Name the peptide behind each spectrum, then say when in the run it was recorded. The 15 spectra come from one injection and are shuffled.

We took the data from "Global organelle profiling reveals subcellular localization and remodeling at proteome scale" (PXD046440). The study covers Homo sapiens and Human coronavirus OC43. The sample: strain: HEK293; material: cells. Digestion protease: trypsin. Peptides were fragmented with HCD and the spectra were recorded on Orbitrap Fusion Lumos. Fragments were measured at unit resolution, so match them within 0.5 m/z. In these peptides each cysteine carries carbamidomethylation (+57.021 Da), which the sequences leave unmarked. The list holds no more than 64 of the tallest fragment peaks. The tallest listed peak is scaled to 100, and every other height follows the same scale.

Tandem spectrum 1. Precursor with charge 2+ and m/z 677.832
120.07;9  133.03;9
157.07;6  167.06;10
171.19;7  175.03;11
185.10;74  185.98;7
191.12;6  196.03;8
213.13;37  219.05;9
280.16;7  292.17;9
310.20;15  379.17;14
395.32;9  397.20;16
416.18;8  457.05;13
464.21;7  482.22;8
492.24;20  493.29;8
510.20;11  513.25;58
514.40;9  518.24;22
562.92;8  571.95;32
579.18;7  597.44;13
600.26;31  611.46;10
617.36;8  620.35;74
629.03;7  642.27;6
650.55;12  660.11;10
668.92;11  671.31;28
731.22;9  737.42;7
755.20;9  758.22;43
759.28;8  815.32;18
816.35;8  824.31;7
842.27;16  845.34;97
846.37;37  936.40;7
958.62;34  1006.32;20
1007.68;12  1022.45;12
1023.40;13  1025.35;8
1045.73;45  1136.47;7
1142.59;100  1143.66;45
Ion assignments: y12 = 1142.59; y9 = 845.34; b7-H2O = 620.35; a2 = 185.10; y5-H2O = 513.25; y12 isotope = 1143.66; y9 isotope = 846.37; b2 = 213.13; y12++ = 571.95; b5-H2O = 492.24; b3 = 310.20; precursor-H2O++ = 668.92; b5 = 510.20; y1 = 175.03; b3-H2O = 292.17; y5-H2O isotope = 514.40; b5-H2O isotope = 493.29; y4 = 416.18; y12-H2O++ = 562.92; a5 = 482.22; b9 = 824.31; y1-H2O = 157.07; y6-H2O = 642.27
ID: VLPEAGAGEDSPGR (confident)
tR = 25.1 min

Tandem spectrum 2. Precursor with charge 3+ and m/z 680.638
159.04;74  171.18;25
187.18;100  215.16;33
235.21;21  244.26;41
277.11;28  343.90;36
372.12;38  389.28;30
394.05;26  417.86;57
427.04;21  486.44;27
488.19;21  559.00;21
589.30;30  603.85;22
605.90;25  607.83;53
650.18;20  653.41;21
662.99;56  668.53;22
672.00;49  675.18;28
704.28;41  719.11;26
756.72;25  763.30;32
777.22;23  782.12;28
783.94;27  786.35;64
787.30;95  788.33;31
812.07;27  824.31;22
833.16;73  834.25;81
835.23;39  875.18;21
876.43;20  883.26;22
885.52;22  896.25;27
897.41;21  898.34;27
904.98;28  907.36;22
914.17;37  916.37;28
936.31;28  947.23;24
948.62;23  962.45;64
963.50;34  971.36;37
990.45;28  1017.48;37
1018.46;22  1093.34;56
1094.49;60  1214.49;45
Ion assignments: b7 = 834.25; y7 = 833.16; y8 = 962.45; b7++ = 417.86; b5 = 662.99; y9 = 1093.34; y6 = 704.28; b7 isotope = 835.23; y8 isotope = 963.50; y5 = 589.30; y3 or b6++ = 389.28; y15++ = 916.37; b8 = 947.23; b6 = 777.22; b15++ = 883.26; b11++ = 668.53; y15-H2O++ = 907.36; y10++ = 603.85; y4 = 488.19
ID: HAMYCNGLMEEDTVLTR (confident)
tR = 37.6 min

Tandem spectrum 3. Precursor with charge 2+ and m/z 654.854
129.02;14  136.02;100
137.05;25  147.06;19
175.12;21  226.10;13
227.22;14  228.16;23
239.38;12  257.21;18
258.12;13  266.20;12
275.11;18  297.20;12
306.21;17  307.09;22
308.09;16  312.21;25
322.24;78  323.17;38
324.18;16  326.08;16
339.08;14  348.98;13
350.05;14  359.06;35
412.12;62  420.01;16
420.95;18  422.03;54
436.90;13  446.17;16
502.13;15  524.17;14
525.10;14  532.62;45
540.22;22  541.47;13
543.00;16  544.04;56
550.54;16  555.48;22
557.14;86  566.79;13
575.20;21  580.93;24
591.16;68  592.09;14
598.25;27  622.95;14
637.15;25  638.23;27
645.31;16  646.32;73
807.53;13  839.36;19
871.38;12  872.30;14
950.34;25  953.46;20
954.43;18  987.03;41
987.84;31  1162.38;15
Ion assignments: b5 = 557.14; y3 = 412.12; y10++ = 598.25; y5 = 638.23; b2 = 228.16; b5-NH3 = 540.22; y8 = 953.46; y7 = 839.36; y1 = 147.06; y2 = 275.11; b10 = 1162.38; y4 = 525.10; b3-NH3 = 339.08; y1-H2O = 129.02; y9++ = 541.47
ID: LNQNSNLIHQK (confident)
tR = 11.2 min

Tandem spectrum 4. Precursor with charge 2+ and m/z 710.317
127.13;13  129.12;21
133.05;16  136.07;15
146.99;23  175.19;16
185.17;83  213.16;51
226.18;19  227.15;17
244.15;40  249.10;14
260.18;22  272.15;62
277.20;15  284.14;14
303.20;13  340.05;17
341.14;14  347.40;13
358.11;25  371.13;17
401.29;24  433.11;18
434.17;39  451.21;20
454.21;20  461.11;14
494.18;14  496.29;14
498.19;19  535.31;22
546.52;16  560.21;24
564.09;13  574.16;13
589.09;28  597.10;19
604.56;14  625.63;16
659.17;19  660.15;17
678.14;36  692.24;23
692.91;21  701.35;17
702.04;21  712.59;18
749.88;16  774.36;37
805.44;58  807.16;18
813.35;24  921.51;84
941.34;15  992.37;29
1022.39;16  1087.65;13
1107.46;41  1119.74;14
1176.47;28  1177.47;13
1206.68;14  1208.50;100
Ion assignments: y7 = 921.51; y2 = 272.15; b2 = 244.15; y6 = 774.36; y10 = 1176.47; b2-H2O = 226.18; precursor-H2O++ = 701.35; y1 = 175.19; y8 = 1022.39; imm Y = 136.07; b3-NH3 = 284.14; y4 = 496.29; y10 isotope = 1177.47
ID: DQGPTFDYSHPR (confident)
tR = 22.3 min

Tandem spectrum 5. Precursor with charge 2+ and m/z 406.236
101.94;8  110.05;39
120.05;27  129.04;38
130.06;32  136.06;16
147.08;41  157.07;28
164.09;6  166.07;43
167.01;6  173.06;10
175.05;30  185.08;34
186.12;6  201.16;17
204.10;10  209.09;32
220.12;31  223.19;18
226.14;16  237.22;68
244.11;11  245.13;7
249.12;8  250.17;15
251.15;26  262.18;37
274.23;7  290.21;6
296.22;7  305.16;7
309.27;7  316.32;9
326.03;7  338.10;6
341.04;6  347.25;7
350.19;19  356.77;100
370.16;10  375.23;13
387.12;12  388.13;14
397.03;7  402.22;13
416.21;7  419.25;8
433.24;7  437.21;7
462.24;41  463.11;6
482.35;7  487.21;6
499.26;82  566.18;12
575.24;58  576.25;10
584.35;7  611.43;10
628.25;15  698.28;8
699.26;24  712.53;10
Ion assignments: y6++ = 356.77; b2 = 237.22; y5 = 575.24; y1 = 147.08; y4 = 462.24; imm H = 110.05; y1-H2O = 129.04; y2 = 262.18; a2 = 209.09; b3 = 350.19; y3 = 375.23; y2-H2O = 244.11; y5 isotope = 576.25; b4-H2O = 419.25; b4 = 437.21; y4 isotope = 463.11
ID: VHISIDK (confident)
tR = 13.3 min

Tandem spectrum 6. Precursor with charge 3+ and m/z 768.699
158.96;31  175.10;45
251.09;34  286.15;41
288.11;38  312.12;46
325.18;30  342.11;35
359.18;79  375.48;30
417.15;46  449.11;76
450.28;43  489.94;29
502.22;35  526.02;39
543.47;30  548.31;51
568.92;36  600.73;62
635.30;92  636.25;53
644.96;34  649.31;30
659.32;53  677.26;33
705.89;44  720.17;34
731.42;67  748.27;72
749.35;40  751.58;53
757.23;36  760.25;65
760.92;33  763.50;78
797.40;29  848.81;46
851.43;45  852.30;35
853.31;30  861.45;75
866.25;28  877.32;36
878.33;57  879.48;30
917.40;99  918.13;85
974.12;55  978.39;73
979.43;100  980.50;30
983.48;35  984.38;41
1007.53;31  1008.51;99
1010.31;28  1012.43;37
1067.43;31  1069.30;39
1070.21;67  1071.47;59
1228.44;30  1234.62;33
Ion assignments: y15++ = 917.40; y5 = 635.30; b3 = 359.18; y3 = 449.11; y8 = 978.39; y6 = 748.27; y4 = 548.31; y14++ = 848.81; y2 = 312.12; y1 = 175.10; y6 isotope = 749.35; y7 = 877.32; y11++ = 677.26; b9 = 1067.43; y8++ or y12+++ = 489.94
ID: NPFIHLDDDCVTELSVHHR (confident)
tR = 37.8 min

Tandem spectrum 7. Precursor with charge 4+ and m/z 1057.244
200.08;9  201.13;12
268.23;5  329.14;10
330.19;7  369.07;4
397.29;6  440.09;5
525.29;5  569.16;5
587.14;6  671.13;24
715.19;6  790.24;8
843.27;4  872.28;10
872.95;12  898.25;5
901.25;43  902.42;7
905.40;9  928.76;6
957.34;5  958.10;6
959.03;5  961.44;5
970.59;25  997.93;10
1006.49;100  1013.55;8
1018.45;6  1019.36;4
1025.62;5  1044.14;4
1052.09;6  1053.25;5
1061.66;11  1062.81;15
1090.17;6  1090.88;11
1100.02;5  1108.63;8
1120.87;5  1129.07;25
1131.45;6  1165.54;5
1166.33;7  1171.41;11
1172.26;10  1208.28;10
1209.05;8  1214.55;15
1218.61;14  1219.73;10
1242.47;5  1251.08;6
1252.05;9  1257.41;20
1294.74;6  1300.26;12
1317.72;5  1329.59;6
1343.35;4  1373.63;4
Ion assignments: y18++ = 1006.49; y16++ = 901.25; y19++ = 1062.81; y10 = 1218.61; b12-H2O or y32+++ = 1171.41; b4 = 329.14; y10 isotope = 1219.73; b17++ = 872.28; y7 = 905.40; b3 = 200.08; b21++ = 1108.63; y6 = 790.24; y8 = 1018.45; b6 = 587.14; b7 = 715.19; b20++ = 1052.09; y9 = 1131.45; y3 = 397.29; b5-H2O = 440.09; y11 = 1317.72; b6-H2O = 569.16; y4 = 525.29; b8 = 843.27; y8 isotope = 1019.36
ID: GAAEEEQQDSGSEPRGDEDDIPLGPQSNVSLLDQHQHLK (confident)
tR = 37.9 min

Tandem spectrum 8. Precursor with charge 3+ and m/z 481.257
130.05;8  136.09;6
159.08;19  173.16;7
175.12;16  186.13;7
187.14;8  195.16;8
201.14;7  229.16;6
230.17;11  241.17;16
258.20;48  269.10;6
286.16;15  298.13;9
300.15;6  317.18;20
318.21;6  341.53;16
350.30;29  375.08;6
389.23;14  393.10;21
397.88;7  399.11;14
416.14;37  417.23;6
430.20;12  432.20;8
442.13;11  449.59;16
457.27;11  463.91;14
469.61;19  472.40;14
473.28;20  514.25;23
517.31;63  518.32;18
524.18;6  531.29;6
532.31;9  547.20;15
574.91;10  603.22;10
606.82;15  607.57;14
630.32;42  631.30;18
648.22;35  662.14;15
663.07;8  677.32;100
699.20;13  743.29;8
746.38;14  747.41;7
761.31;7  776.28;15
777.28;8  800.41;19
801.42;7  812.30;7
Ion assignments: y5 = 517.31; y6 = 630.32; b6++ = 350.30; y3 = 317.18; y9++ = 469.61; y8 = 800.41; y3++ = 159.08; y5 isotope = 518.32; y6 isotope = 631.30; y1 = 175.12; y11++ = 606.82; b6 = 699.20; y4 = 430.20; b2 = 230.17; b7 = 812.30; y8 isotope = 801.42; y3-NH3 = 300.15; y2-NH3 = 229.16
ID: TQM(+15.99)QHGLISIAAR (confident)
tR = 22.1 min

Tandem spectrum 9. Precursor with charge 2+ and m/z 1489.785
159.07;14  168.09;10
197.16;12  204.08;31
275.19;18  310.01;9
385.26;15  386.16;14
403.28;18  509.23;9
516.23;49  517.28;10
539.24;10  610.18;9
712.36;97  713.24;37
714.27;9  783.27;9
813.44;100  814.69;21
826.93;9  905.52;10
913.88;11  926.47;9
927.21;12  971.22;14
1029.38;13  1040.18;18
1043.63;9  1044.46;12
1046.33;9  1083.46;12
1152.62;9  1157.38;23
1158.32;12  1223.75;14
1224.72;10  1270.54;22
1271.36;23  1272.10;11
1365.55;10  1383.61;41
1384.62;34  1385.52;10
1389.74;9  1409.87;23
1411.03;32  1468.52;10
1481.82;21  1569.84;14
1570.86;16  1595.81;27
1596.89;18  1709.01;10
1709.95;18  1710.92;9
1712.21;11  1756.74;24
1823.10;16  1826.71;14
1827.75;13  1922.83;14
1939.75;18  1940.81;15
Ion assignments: y8 = 813.44; y7 = 712.36; y5 = 516.23; b12 = 1383.61; y7 isotope = 713.24; b12 isotope = 1384.62; y2 = 204.08; y15 = 1595.81; b10 = 1157.38; y14 = 1409.87; b11 = 1270.54; b17 = 1939.75; y15 isotope = 1596.89; y4 = 403.28; y3 = 275.19; b17 isotope = 1940.81; y4-H2O = 385.26; b17-NH3 = 1922.83; b16 = 1826.71; y12 = 1223.75; imm W = 159.07; b9 = 1029.38; b16 isotope = 1827.75; b19++ = 1083.46; b10 isotope = 1158.32; b16++ = 913.88; y5 isotope = 517.28; y12 isotope = 1224.72; b12-H2O = 1365.55; y16 = 1709.01; y11 = 1152.62; y9 = 926.47
ID: DSSTWTVDHQLLWGEALLITPVLQAGK (confident)
tR = 72.0 min

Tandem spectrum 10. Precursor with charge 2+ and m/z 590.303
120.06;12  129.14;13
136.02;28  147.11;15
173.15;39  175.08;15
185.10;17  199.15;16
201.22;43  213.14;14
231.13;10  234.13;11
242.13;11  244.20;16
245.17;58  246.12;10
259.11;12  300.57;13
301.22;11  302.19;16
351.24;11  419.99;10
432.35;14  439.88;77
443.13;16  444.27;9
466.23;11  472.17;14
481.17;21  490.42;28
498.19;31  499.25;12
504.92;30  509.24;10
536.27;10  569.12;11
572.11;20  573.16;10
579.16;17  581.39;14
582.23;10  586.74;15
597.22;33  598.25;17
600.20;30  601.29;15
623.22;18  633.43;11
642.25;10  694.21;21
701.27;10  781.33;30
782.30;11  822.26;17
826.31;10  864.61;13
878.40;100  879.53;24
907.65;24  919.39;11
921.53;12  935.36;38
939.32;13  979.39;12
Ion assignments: y8 = 878.40; y8++ = 439.88; b2 = 201.22; a2 = 173.15; y7 = 781.33; imm Y = 136.02; y9++ = 490.42; y8 isotope = 879.53; y6 = 694.21; y5 = 623.22; b3 = 302.19; y1 = 175.08; precursor-H2O++ = 581.39; y9 = 979.39; y7 isotope = 782.30; y4 = 536.27
ID: SLTPSASTPYR (confident)
tR = 22.0 min

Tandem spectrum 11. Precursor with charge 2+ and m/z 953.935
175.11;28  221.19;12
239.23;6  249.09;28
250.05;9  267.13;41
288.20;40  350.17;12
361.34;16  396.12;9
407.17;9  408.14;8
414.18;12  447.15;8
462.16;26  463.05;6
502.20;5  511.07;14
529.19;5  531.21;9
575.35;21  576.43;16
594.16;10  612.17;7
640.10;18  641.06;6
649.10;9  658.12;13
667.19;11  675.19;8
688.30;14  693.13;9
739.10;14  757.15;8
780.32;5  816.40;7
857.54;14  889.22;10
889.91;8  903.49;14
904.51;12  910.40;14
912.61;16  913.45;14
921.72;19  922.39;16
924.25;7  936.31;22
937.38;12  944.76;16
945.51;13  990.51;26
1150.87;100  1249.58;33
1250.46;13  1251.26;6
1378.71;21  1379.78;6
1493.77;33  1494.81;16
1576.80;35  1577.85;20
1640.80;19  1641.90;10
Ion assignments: b2 = 267.13; y13 = 1493.77; y11 = 1249.58; b2-H2O = 249.09; y1 = 175.11; y9 = 990.51; y4 = 462.16; y5 = 575.35; y12 = 1378.71; y14 = 1640.80; b5-H2O = 640.10; precursor-H2O++ = 944.76; y3 = 361.34; y13 isotope = 1494.81; y6 = 688.30; y8 = 903.49; b4-H2O = 511.07; y11 isotope = 1250.46; b5 = 658.12; b3 = 414.18; y14 isotope = 1641.90; b3-H2O = 396.12; b6 = 757.15; y15++ = 889.91; y7 = 816.40; a2 = 239.23; b5-H2O isotope = 641.06; y12 isotope = 1379.78; y4 isotope = 463.05; b4 = 529.19
ID: EHM(+15.99)DEVCSSQLLTSVR (confident)
tR = 31.2 min

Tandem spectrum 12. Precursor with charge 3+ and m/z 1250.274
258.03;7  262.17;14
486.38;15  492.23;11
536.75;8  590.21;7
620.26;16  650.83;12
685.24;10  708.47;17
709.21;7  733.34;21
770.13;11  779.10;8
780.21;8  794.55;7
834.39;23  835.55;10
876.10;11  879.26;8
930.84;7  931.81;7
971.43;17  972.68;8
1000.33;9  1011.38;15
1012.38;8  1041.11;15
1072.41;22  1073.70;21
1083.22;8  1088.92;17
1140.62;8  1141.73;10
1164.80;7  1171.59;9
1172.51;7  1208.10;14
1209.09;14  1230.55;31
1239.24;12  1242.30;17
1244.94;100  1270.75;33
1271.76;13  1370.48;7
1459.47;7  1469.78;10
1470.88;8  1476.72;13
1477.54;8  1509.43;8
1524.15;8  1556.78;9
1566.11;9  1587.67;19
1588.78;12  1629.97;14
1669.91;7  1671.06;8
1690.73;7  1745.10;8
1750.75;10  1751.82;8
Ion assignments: y7 = 834.39; y9 = 1072.41; y6 = 733.34; y14 = 1587.67; y8 = 971.43; y12++ = 708.47; y5 = 620.26; b10 = 1011.38; y8++ = 486.38; y2 = 262.17; y11++ = 650.83; y14 isotope = 1588.78; y4 = 492.23; y15++ = 876.10; y15 = 1750.75; b14 = 1469.78; b7 = 685.24; y10 = 1171.59; b19++ or b28-H2O+++ = 1000.33; b15 = 1556.78; y9++ = 536.75; y15 isotope = 1751.82; b10 isotope = 1012.38; b17++ = 879.26; b15++ = 779.10; b16 isotope = 1671.06; b27+++ = 972.68; y20++ = 1140.62; b14 isotope = 1470.88; b16 = 1669.91; y10 isotope = 1172.51; b3 = 258.03; y14++ = 794.55; y31+++ = 1164.80
ID: AGELDQALGRPFTLSISNQYGDDEVTHTLQTESR (confident)
tR = 54.0 min

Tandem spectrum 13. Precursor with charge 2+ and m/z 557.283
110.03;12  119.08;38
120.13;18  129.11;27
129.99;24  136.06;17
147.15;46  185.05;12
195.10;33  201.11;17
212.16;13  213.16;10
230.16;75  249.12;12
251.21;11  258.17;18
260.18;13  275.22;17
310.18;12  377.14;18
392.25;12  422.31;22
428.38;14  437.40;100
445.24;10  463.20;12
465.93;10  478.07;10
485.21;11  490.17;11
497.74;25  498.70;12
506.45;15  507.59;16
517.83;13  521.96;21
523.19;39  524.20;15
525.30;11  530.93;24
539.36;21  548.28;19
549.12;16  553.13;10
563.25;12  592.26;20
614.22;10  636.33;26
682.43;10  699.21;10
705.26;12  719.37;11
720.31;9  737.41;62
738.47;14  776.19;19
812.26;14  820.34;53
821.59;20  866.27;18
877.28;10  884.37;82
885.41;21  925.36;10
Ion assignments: y7 = 884.37; b2 = 230.16; y6 = 737.41; y1 = 147.15; y4 = 523.19; y1-H2O = 129.11; y5 = 636.33; y3 = 422.31; y7 isotope = 885.41; precursor-H2O++ = 548.28; y2-NH3 = 258.17; b3 = 377.14; y2 = 275.22; y4 isotope = 524.20; y6 isotope = 738.47; b2-H2O = 212.16; b4 = 478.07
ID: TQM(+15.99)TLTFQK (confident)
tR = 20.2 min

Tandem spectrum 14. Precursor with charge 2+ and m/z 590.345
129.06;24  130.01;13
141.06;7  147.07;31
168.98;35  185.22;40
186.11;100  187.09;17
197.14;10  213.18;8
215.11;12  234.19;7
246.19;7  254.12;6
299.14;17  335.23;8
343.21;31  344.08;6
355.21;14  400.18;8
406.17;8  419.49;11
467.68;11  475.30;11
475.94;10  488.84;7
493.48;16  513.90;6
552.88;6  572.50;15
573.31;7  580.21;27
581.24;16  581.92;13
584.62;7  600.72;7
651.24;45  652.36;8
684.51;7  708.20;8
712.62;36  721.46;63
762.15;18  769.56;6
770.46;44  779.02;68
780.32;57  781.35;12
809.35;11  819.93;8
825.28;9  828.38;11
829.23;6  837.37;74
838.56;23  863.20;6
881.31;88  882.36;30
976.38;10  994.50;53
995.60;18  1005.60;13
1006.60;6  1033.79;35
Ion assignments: b8 = 837.37; b10 = 1033.79; y1 = 147.07; y3 = 343.21; b5 = 580.21; y1-H2O = 129.06; b8 isotope = 838.56; b3 = 355.21; b9++ = 467.68; b8++ = 419.49; y8 = 825.28; b7 = 708.20; y2 = 246.19
ID: VVRPQGAEPVK (confident)
tR = 10.2 min

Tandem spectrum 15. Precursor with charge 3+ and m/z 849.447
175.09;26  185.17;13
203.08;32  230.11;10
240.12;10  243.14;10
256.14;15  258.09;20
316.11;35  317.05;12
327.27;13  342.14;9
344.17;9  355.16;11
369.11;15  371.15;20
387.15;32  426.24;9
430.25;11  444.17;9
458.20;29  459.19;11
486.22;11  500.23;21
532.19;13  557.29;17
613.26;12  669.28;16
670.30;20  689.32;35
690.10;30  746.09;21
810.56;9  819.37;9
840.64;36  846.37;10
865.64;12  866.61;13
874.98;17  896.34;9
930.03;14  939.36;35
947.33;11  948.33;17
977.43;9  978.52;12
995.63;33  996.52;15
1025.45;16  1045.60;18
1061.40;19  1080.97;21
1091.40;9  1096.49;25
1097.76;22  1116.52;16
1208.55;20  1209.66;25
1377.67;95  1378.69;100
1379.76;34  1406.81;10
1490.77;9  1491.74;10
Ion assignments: y12 isotope = 1378.69; y12 = 1377.67; y12++ = 689.32; b18++ or y16++ = 939.36; b3 = 316.11; y17++ = 995.63; b2 = 203.08; b4 = 387.15; b5 = 458.20; a2 = 175.09; y10 = 1209.66; y9 = 1096.49; y13++ = 746.09; y19++ = 1080.97; b7 = 670.30; y2-NH3 = 258.09; b6 = 557.29; y8 = 1025.45; y5 = 669.28; y20++ = 1116.52; b4-H2O = 369.11; y16-H2O++ = 930.03; y4 = 532.19; b5 isotope = 459.19; a5 = 430.25; y13 isotope = 1491.74; y14++ = 810.56; y13 = 1490.77; y7 = 896.34
ID: AMLAAVLEQELPALAENLHQEQK (confident)
tR = 64.7 min